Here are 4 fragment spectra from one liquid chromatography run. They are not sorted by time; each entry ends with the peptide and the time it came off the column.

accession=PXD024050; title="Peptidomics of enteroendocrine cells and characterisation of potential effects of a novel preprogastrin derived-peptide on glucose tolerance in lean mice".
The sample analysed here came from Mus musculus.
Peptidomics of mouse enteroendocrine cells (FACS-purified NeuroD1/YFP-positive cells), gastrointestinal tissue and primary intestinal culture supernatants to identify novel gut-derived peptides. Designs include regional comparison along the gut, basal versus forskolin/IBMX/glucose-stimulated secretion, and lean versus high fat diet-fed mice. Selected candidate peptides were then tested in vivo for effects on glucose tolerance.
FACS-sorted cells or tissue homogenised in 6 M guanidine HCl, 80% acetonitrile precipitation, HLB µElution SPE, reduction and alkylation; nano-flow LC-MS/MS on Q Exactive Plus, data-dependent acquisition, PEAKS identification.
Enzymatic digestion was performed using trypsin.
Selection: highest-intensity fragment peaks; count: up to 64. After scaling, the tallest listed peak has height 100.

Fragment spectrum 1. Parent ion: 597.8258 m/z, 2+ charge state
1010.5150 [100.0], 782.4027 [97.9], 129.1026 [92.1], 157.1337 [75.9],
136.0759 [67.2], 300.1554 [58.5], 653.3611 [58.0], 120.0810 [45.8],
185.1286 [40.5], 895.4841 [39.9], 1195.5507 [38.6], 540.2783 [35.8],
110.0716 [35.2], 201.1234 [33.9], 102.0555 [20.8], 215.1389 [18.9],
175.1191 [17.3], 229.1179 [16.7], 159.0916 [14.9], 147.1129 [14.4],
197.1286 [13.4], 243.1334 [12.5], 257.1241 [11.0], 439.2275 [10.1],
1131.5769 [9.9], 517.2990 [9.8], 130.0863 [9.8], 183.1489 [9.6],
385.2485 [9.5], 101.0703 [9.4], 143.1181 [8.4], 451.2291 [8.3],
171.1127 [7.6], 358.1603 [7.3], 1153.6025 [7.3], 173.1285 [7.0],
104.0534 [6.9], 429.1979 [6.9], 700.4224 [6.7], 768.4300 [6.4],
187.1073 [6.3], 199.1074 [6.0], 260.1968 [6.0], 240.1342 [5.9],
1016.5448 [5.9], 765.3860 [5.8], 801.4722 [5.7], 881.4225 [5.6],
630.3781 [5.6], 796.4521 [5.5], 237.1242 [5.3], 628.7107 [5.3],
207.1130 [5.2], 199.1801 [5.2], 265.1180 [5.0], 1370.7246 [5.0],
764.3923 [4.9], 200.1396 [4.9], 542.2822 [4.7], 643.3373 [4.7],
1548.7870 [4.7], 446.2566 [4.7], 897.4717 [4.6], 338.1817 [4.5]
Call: ALDIEITTYR - 90%
Fragment matches:
* 102.0555 = imm E
* 136.0759 = imm Y
* 157.1337 = a2
* 175.1191 = y1
* 185.1286 = b2
* 197.1286 = internal-IT-H2O
* 201.1234 = internal-LD-CO
* 215.1389 = internal-IT
* 229.1179 = internal-LD
* 237.1242 = internal-TY-CO
* 243.1334 = internal-IE
* 265.1180 = internal-TY
* 300.1554 = b3
* 338.1817 = y2
* 358.1603 = internal-DIE
* 439.2275 = y3
* 540.2783 = y4
* 542.2822 = b5
* 653.3611 = y5
* 764.3923 = y6-H2O
* 782.4027 = y6
* 895.4841 = y7
* 1010.5150 = y8
Elution time: 50.1 minutes

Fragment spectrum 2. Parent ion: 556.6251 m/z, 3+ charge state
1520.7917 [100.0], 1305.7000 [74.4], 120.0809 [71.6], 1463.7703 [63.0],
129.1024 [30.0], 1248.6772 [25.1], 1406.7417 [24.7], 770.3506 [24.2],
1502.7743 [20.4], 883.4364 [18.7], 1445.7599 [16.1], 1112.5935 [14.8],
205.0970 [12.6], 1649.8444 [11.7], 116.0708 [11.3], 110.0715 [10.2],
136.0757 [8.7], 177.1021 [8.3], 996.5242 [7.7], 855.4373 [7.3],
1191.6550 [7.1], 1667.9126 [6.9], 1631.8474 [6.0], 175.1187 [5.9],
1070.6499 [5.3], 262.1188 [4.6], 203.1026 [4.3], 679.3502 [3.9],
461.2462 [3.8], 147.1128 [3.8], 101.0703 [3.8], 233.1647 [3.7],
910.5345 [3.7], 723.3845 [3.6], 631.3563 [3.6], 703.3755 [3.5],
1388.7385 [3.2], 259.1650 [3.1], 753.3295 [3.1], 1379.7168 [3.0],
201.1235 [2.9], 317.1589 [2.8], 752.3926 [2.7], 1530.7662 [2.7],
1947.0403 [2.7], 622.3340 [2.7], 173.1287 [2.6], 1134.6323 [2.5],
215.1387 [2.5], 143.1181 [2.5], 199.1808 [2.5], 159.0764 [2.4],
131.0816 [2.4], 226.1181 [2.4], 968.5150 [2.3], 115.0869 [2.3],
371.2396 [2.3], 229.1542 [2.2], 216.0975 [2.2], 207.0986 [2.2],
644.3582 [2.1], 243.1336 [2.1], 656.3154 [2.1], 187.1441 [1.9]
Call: FGGTGGGSVRIGSGGVFR - 99%
Fragment matches:
* 120.0809 = imm F
* 131.0816 = internal-GT-CO
* 159.0764 = internal-GT
* 175.1187 = y1
* 177.1021 = a2
* 205.0970 = b2
* 216.0975 = internal-GGT
* 262.1188 = b3
* 461.2462 = y4-NH3
* 622.3340 = y6
* 679.3502 = y7
* 723.3845 = y16-H2O²⁺
* 752.3926 = y17-NH3²⁺
* 1134.6323 = y11
* 1191.6550 = y12
* 1248.6772 = y13
* 1305.7000 = y14
* 1388.7385 = y15-H2O
* 1406.7417 = y15
* 1445.7599 = y16-H2O
* 1463.7703 = y16
* 1502.7743 = y17-H2O
* 1520.7917 = y17
Elution time: 40.3 minutes

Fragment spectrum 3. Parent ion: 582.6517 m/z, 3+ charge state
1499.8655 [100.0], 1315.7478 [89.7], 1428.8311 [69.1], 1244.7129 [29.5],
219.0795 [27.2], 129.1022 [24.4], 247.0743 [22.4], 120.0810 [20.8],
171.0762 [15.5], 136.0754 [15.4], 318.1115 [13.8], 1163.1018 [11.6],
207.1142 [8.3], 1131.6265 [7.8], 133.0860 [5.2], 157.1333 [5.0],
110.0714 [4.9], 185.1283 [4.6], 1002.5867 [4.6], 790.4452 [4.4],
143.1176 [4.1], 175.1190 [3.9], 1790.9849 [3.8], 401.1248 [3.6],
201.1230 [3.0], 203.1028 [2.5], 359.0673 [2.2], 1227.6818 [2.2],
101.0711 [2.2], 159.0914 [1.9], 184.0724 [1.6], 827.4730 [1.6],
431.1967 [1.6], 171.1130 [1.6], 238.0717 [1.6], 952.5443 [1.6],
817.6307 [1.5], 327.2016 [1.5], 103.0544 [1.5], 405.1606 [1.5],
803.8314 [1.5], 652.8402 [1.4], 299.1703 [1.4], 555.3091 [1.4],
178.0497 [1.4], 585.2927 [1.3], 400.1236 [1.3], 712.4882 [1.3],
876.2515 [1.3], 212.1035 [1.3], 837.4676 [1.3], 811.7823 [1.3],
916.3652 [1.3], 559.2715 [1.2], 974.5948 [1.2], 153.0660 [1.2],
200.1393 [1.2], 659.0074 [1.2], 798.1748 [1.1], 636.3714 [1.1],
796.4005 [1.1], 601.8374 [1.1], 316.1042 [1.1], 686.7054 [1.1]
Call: DMALALESARLLTWR - 99%
Fragment matches:
* 157.1333 = internal-AL-CO
* 159.0914 = imm W
* 175.1190 = y1
* 185.1283 = internal-AL
* 219.0795 = a2
* 247.0743 = b2
* 318.1115 = b3
* 431.1967 = b4
* 1002.5867 = y8
* 1131.6265 = y9
* 1227.6818 = y10-NH3
* 1244.7129 = y10
* 1315.7478 = y11
* 1428.8311 = y12
* 1499.8655 = y13
Elution time: 67.9 minutes

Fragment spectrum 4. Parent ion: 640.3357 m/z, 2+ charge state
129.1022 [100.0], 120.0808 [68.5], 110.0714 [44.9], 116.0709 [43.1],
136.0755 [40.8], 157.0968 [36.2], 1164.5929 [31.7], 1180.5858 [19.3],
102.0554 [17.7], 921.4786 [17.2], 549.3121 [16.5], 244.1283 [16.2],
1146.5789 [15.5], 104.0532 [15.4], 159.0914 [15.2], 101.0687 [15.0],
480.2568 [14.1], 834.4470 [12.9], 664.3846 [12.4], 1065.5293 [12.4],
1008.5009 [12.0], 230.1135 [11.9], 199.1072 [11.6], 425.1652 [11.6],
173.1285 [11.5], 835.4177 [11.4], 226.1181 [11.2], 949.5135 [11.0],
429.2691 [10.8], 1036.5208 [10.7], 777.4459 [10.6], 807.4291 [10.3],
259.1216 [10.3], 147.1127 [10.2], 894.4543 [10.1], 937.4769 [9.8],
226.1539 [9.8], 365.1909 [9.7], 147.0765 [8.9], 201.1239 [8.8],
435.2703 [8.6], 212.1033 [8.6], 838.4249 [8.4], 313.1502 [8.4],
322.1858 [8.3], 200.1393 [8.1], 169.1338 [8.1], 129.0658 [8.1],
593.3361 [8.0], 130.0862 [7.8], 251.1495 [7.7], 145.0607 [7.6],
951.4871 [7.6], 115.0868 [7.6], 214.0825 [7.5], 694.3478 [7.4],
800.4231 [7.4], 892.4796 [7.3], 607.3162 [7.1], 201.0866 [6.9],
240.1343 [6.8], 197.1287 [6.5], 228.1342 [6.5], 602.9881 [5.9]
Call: VGSSGDIALHLNP - 99%
Fragment matches:
* 110.0714 = imm H
* 116.0709 = y1
* 129.1022 = a2
* 145.0607 = internal-GS
* 157.0968 = b2
* 200.1393 = internal-LN-CO
* 212.1033 = y2-H2O
* 226.1181 = b3-H2O
* 228.1342 = internal-LN
* 230.1135 = y2
* 244.1283 = b3
* 251.1495 = internal-LH
* 313.1502 = b4-H2O
* 322.1858 = internal-ALH
* 365.1909 = internal-HLN
* 435.2703 = internal-IALH
* 480.2568 = y4
* 593.3361 = y5
* 664.3846 = y6
* 800.4231 = b9
* 892.4796 = y8
* 937.4769 = b10
* 949.5135 = y9
* 1146.5789 = b12-H2O
* 1164.5929 = b12
* 1180.5858 = y12
Elution time: 46.3 minutes